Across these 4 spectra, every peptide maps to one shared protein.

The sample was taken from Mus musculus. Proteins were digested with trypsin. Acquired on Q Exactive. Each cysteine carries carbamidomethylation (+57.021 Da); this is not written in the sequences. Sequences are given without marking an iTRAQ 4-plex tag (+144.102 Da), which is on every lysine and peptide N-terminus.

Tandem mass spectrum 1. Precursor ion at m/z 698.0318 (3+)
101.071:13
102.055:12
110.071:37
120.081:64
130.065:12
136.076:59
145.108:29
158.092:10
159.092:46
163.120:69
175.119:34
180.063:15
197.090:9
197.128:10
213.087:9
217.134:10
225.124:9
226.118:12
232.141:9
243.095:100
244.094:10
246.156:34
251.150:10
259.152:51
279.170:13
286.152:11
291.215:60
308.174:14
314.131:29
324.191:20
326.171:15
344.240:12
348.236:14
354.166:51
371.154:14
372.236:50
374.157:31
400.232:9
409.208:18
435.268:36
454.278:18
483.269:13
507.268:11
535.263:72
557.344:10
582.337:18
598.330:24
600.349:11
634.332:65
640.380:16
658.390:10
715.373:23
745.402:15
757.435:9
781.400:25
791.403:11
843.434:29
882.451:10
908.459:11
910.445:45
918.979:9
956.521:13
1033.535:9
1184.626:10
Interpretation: SPATVDQLLDYFYSGK, probability 0.99
Identified fragments: immonium Q 101.071 | immonium F 120.081 | immonium Y 136.076 | tag ion 145.108 | b1 232.141 | y1 291.215 | y2 348.236 | a3 372.236 | b3 400.232 | y3 435.268 | b4-H2O 483.269 | b5-H2O 582.337 | y4 598.330 | b5 600.349 | b6 715.373 | y5 745.402 | b7 843.434 | y14^2+ 882.451 | y6 908.459 | b8 956.521 | b10 1184.626

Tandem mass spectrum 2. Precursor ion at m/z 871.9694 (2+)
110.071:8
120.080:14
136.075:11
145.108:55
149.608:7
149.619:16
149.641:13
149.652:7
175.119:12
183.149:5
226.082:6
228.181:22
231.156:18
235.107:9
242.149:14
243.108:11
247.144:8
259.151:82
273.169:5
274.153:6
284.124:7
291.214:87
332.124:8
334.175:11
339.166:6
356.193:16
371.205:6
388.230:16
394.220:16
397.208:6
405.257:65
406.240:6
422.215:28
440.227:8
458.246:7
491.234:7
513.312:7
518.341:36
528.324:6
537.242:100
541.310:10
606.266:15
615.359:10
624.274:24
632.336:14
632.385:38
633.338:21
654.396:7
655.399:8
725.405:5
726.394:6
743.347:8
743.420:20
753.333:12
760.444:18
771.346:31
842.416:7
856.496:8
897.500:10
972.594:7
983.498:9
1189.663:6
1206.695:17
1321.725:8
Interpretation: NYN(+0.98)SFVLQNLNK, probability 0.99
Identified fragments: immonium F 120.080 | immonium Y 136.075 | tag ion 145.108 | a1 231.156 | int SF 235.107 | int LQ 242.149 | int QN 243.108 | int FV 247.144 | b1 259.151 | y1 291.214 | int SFV 334.175 | int LQN 356.193 | y2-NH3 388.230 | a2 394.220 | y2 405.257 | b2 422.215 | y3 518.341 | b3 537.242 | b4-H2O 606.266 | y4-NH3 615.359 | b4 624.274 | y4 632.385 | a5 743.347 | y5-NH3 743.420 | b5-H2O 753.333 | y5 760.444 | b5 771.346 | y6-NH3 856.496 | y7 972.594 | b7 983.498 | y9-NH3 1189.663 | y9 1206.695 | y10 1321.725

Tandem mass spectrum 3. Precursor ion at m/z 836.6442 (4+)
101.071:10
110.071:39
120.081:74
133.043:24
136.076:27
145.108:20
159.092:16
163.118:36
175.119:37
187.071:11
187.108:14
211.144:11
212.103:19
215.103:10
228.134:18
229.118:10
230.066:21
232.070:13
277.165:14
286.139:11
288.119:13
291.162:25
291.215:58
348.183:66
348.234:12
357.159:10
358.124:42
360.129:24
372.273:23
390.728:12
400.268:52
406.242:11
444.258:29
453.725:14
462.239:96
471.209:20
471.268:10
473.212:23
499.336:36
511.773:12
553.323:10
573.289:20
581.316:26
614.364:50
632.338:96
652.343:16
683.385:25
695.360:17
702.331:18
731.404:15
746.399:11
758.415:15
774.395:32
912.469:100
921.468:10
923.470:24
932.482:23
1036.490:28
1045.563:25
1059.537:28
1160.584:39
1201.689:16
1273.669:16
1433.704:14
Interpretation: VGVVDCFDTCTGEVVQCITFPIEFNHR, probability 0.99
Identified fragments: immonium Q 101.071 | immonium H 110.071 | immonium F 120.081 | immonium C(cam) 133.043 | tag ion 145.108 | y1 175.119 | int GEV 286.139 | int TGE 288.119 | a3 372.273 | b3 400.268 | b4 499.336 | y4 573.289 | b5 614.364 | y5 702.331 | a6 746.399 | b6 774.395 | y7 912.469 | b7 921.468 | b8 1036.490 | y8 1059.537 | y9 1160.584 | y10 1273.669 | y11 1433.704

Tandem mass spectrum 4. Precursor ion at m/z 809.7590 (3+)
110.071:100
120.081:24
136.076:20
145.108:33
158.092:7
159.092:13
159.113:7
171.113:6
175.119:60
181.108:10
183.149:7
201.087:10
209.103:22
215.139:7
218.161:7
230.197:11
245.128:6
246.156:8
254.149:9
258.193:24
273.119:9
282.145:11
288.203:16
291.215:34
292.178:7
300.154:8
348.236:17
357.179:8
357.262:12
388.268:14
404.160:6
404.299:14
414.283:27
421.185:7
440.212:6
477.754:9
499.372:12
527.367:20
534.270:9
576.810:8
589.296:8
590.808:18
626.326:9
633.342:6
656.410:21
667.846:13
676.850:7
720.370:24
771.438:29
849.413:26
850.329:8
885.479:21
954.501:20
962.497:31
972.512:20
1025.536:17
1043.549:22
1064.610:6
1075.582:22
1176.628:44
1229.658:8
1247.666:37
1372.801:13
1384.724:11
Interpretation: LVGLEN(+0.98)NSAHATLIESVLMDR, probability 0.95
Identified fragments: immonium H 110.071 | tag ion 145.108 | y1-NH3 158.092 | int GL 171.113 | y1 175.119 | int AH-CO 181.108 | int AH 209.103 | int TL 215.139 | a1 230.197 | b1 258.193 | y2-NH3 273.119 | int GLE-H2O 282.145 | int GLE 300.154 | b2 357.262 | y3-NH3 404.160 | b3 414.283 | y3 421.185 | a4 499.372 | b4 527.367 | y4 534.270 | b10^2+ 590.808 | b11^2+ 626.326 | y5 633.342 | b5 656.410 | b12-H2O^2+ 667.846 | b12^2+ 676.850 | y6 720.370 | b6 771.438 | y7 849.413 | b7 885.479 | b8-H2O 954.501 | y8 962.497 | b8 972.512 | b9-H2O 1025.536 | b9 1043.549 | y9 1075.582 | y10 1176.628 | y11-H2O 1229.658 | y11 1247.666 | y12 1384.724

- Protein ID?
  Calicin (Ccin, Q8CDE2).

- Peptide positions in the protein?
  NYNSFVLQNLNK (9-20), SPATVDQLLDYFYSGK (78-93), LVGLENNSAHATLIESVLMDR (240-260), VGVVDCFDTCTGEVVQCITFPIEFNHR (442-468).

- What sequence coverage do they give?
  76 of 588 amino acid residues (13%).